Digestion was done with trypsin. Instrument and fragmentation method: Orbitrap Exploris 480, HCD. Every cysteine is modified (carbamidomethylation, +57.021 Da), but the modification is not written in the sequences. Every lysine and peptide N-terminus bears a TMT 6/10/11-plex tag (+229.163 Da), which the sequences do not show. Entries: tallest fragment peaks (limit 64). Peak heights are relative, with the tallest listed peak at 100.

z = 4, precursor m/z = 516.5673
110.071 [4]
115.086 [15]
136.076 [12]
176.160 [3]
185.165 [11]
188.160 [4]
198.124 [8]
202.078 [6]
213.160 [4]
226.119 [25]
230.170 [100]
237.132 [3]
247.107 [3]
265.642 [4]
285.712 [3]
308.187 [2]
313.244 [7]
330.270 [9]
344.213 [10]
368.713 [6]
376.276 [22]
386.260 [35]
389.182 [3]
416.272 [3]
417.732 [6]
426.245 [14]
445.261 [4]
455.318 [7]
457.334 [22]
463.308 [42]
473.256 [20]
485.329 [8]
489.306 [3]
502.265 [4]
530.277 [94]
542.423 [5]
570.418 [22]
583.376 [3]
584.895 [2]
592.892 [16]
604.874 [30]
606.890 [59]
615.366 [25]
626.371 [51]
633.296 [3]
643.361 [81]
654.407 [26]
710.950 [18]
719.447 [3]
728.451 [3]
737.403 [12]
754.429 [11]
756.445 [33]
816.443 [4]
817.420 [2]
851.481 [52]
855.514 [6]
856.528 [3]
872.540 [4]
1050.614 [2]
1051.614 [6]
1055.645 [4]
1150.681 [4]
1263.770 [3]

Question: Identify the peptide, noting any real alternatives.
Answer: NEGILVKPQYSK - firm, 99%

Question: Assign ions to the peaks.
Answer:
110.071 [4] [none]
115.086 [15] [none]
136.076 [12] [Y immonium]
176.160 [3] [none]
185.165 [11] [internal LV-CO]
188.160 [4] [none]
198.124 [8] [internal PQ-CO]
202.078 [6] [none]
213.160 [4] [internal LV]
226.119 [25] [internal PQ]
230.170 [100] [intact tag]
237.132 [3] [none]
247.107 [3] [none]
265.642 [4] [none]
285.712 [3] [none]
308.187 [2] [none]
313.244 [7] [none]
330.270 [9] [none]
344.213 [10] [b1]
368.713 [6] [y4-H2O²⁺]
376.276 [22] [y1]
386.260 [35] [none]
389.182 [3] [internal PQY]
416.272 [3] [none]
417.732 [6] [y5-NH3²⁺]
426.245 [14] [y5²⁺]
445.261 [4] [a2]
455.318 [7] [internal KP]
457.334 [22] [internal VK]
463.308 [42] [y2]
473.256 [20] [b2]
485.329 [8] [none]
489.306 [3] [none]
502.265 [4] [none]
530.277 [94] [b3]
542.423 [5] [none]
570.418 [22] [internal LVK]
583.376 [3] [internal KPQ]
584.895 [2] [none]
592.892 [16] [none]
604.874 [30] [y6²⁺]
606.890 [59] [b7²⁺]
615.366 [25] [a4]
626.371 [51] [y3]
633.296 [3] [none]
643.361 [81] [b4]
654.407 [26] [y7²⁺]
710.950 [18] [y8²⁺]
719.447 [3] [b9²⁺]
728.451 [3] [a5]
737.403 [12] [y4-NH3]
754.429 [11] [y4]
756.445 [33] [b5]
816.443 [4] [none]
817.420 [2] [none]
851.481 [52] [y5]
855.514 [6] [b6]
856.528 [3] [none]
872.540 [4] [none]
1050.614 [2] [none]
1051.614 [6] [none]
1055.645 [4] [none]
1150.681 [4] [none]
1263.770 [3] [none]

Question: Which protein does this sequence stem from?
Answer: Inhibitor of the KinA pathway to sporulation, predicted exonuclease (SAMN05421785_105111, A0A1N7NV02, Chryseobacterium gambrini), residues 47 to 58; the same sequence is also encoded elsewhere (other genes: 1).

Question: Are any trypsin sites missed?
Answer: None present.